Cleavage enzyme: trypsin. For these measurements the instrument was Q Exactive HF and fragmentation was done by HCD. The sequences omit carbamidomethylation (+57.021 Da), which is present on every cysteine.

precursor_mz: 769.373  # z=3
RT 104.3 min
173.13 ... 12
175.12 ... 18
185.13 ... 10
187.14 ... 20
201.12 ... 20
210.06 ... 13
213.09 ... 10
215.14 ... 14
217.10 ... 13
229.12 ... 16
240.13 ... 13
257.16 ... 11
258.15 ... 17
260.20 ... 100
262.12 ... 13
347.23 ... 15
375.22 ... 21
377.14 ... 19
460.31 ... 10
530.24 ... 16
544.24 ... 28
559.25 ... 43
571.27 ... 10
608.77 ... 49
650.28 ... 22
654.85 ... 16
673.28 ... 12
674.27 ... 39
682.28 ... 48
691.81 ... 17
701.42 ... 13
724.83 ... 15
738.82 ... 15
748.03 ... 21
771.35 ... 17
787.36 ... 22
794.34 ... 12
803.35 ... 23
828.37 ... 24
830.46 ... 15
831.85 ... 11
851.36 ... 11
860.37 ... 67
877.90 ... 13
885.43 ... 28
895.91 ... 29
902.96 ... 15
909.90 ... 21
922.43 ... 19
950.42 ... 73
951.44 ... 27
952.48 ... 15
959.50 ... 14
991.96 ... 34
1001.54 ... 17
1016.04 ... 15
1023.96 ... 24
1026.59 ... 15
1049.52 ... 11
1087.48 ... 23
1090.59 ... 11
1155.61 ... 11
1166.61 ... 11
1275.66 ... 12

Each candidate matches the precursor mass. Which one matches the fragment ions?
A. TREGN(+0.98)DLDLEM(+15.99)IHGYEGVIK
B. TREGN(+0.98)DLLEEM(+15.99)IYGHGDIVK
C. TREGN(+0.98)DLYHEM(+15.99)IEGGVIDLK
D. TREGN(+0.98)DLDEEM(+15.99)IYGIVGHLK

Option C. Number of matched b and y ions: 6 for A, 4 for B, 19 for C and 6 for D.

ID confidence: very likely
Annotation: 260.20 -> y2, 950.42 -> b8, 860.37 -> b15(2+), 608.77 -> b10(2+), 682.28 -> b11(2+), 559.25 -> b5, 674.27 -> b6, 544.24 -> b9(2+), 1023.96 -> b18(2+), 1087.48 -> b9, 803.35 -> b13(2+), 787.36 -> b7, 375.22 -> y3, 909.90 -> b16(2+), 748.03 -> precursor-CH4SO(3+), 201.12 -> int DL-CO, 922.43 -> a8, 229.12 -> int DL, 830.46 -> y8, 738.82 -> b12(2+), 1026.59 -> y10-CH4SO, 701.42 -> y7, 794.34 -> b13-H2O(2+), 831.85 -> b14(2+), 1090.59 -> y10, 851.36 -> b15-H2O(2+)